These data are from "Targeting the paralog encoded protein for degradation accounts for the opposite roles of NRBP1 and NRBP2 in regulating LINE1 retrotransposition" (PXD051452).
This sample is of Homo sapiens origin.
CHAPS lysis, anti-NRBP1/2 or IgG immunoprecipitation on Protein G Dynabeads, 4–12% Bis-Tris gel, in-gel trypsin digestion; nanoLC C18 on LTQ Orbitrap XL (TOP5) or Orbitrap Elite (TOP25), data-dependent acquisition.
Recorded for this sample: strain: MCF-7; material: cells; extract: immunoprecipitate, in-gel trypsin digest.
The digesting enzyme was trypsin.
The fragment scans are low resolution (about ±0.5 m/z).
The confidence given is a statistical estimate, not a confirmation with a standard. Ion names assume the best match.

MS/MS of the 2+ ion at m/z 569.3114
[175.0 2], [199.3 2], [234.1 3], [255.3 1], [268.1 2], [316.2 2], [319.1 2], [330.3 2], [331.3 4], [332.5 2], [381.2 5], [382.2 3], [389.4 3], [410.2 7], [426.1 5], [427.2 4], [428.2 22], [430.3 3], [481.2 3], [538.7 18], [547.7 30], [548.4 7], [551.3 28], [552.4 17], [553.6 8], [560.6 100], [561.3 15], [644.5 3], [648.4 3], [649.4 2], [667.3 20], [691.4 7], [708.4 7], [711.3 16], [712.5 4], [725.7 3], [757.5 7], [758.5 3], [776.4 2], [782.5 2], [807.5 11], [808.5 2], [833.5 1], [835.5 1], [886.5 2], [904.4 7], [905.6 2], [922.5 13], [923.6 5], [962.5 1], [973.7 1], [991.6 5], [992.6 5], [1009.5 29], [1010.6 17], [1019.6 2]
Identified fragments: 234.1 (y2 +SK); 381.2 (y3 +F); 708.4 (y6 +E(me)AI); 807.5 (y7 +V); 922.5 (y8 +D); 1009.5 (y9 +S); 430.3 (b4); 757.5 (b7 +E(me)AI); 548.4 (y5-17); 691.4 (y6-17); 992.6 (y9-17); 886.5 (b8-18); 560.6 (precursor-18^2+); 758.5 (b7 iso1); 808.5 (y7 iso1); 923.6 (y8 iso1); 1010.6 (y9 iso1)
Candidate peptides:
* KSDVE(me)AIFSK 90%
Modifications: methylation on E5
Formula: C51H84N12O17
Theoretical neutral mass: 1136.6077 Da
Mass error: +0.4 ppm
Measured neutral mass: 1136.608 Da
Order not fixed by the main ion series: E5-I7, S9-K10